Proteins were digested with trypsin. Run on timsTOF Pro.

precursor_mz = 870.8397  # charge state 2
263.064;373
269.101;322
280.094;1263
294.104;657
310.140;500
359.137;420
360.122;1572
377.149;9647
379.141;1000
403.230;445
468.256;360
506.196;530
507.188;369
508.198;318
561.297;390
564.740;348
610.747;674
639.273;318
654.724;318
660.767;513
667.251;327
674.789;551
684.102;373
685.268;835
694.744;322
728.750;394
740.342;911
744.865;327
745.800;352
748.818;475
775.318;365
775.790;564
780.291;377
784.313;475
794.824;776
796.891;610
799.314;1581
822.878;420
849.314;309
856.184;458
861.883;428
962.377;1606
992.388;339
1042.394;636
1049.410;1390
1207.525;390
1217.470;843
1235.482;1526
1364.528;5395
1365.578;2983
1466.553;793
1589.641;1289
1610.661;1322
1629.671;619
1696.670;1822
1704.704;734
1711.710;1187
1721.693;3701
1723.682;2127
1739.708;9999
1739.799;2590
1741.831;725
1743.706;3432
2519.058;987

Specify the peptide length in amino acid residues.
14 residues long.

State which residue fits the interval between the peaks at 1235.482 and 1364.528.
The peaks are 129.046 apart, matching glutamate (E) with residue mass 129.043.

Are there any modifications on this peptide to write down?
Yes, list oxidation on M14.

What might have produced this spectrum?
HMSNTNNYSWEPNM[+15.9949]
Probability: 0.99
Could also be: nothing close

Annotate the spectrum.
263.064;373 unknown
269.101;322 b2
280.094;1263 y2
294.104;657 unknown
310.140;500 unknown
359.137;420 y3-H2O
360.122;1572 y3-NH3
377.149;9647 y3
379.141;1000 unknown
403.230;445 unknown
468.256;360 unknown
506.196;530 y4
507.188;369 unknown
508.198;318 unknown
561.297;390 unknown
564.740;348 unknown
610.747;674 unknown
639.273;318 unknown
654.724;318 unknown
660.767;513 unknown
667.251;327 b6-H2O
674.789;551 unknown
684.102;373 unknown
685.268;835 b6
694.744;322 unknown
728.750;394 unknown
740.342;911 unknown
744.865;327 unknown
745.800;352 unknown
748.818;475 unknown
775.318;365 unknown
775.790;564 unknown
780.291;377 unknown
784.313;475 unknown
794.824;776 unknown
796.891;610 unknown
799.314;1581 b7
822.878;420 unknown
849.314;309 unknown
856.184;458 unknown
861.883;428 unknown
962.377;1606 b8
992.388;339 unknown
1042.394;636 unknown
1049.410;1390 b9
1207.525;390 unknown
1217.470;843 b10-H2O
1235.482;1526 b10
1364.528;5395 b11
1365.578;2983 unknown
1466.553;793 unknown
1589.641;1289 unknown
1610.661;1322 unknown
1629.671;619 unknown
1696.670;1822 unknown
1704.704;734 unknown
1711.710;1187 unknown
1721.693;3701 unknown
1723.682;2127 unknown
1739.708;9999 unknown
1739.799;2590 unknown
1741.831;725 unknown
1743.706;3432 unknown
2519.058;987 unknown

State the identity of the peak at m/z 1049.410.
The ion at m/z 1049.410 is b9, corresponding to the first 9 residues (HMSNTNNYS), charge 1+.

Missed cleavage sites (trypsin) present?
None present.

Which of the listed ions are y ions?
y2, y3 and y4.

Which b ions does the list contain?
b2, b6, b7, b8, b9, b10 and b11.